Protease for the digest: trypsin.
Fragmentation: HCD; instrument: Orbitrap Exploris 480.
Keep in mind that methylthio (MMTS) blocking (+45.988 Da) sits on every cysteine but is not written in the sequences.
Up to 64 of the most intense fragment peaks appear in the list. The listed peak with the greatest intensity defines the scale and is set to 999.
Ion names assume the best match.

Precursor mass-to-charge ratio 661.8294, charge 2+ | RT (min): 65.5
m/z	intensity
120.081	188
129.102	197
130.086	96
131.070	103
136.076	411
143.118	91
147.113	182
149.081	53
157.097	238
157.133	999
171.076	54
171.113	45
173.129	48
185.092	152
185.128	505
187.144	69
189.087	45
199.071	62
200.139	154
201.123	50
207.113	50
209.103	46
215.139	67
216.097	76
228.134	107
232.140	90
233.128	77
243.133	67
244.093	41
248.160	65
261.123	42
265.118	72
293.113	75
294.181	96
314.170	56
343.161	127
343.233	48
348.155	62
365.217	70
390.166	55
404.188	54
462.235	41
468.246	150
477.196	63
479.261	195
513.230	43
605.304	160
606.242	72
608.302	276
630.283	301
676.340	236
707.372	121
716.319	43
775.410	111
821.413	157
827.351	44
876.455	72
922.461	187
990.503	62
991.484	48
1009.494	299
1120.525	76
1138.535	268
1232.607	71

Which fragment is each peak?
[(120.081, "imm. F"), (129.102, "y1-H2O"), (130.086, "y1-NH3"), (147.113, "y1"), (157.133, "a2"), (171.076, "int. ST-H2O"), (185.128, "b2"), (189.087, "int. ST"), (215.139, "int. LE-CO"), (216.097, "int. TN"), (243.133, "int. LE"), (244.093, "int. EN"), (294.181, "y2"), (314.170, "b3"), (343.161, "int. NVE"), (365.217, "y3"), (462.235, "y4-NH3"), (479.261, "y4"), (608.302, "y5"), (707.372, "y6"), (821.413, "y7"), (922.461, "y8"), (991.484, "y9-H2O"), (1009.494, "y9"), (1120.525, "y10-H2O"), (1138.535, "y10")]

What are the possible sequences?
{"ALESTNVENAFK": "99%"}

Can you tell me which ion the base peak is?
The signal at m/z 157.133 is annotated a2: the first 2 residues (AL), charge 1+, minus CO.

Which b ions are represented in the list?
b2 and b3.

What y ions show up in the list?
y1, y2, y3, y4, y5, y6, y7, y8, y9 and y10.